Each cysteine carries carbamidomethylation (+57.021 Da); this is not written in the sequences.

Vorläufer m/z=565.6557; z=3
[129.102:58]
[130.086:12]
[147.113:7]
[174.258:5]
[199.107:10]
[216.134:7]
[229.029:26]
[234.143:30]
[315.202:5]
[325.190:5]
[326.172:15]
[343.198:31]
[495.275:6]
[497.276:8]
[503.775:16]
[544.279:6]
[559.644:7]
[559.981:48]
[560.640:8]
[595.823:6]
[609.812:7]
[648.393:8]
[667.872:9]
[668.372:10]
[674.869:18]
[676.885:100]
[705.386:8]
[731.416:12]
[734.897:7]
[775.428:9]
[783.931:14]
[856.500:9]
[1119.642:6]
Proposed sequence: KVDPRKDAHSTLLSK [0.99]
Mods: none | Formula: C73H127N23O23 | Error: -1.3 ppm | Cleavages seen: 6 of 14 | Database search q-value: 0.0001 | Source protein: Protein NipSnap homolog 1 (NIPSNAP1, Q9BPW8) | Location: 51-65 | Order not fixed by the main ion series: V2-D3, P4-H9, S10-L12
Explained peaks: 129.102: y1-H2O, 130.086: y1-NH3, 147.113: y1, 216.134: y2-H2O, 234.143: y2, 315.202: a3, 325.190: b3-H2O, 326.172: b3-NH3, 343.198: b3, 559.981: parent-NH3+++, 609.812: b11-NH3++, 648.393: y6, 668.372: y12-NH3++, 674.869: b12++, 676.885: y12++, 731.416: b13++, 783.931: y14++

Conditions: The sample was sourced from Homo sapiens. Experimental condition: material: frontal cortex; clinical group: Alzheimer's disease. Proteolysis was carried out with Lys-N. Mass spectrometer Orbitrap Eclipse, fragmentation HCD.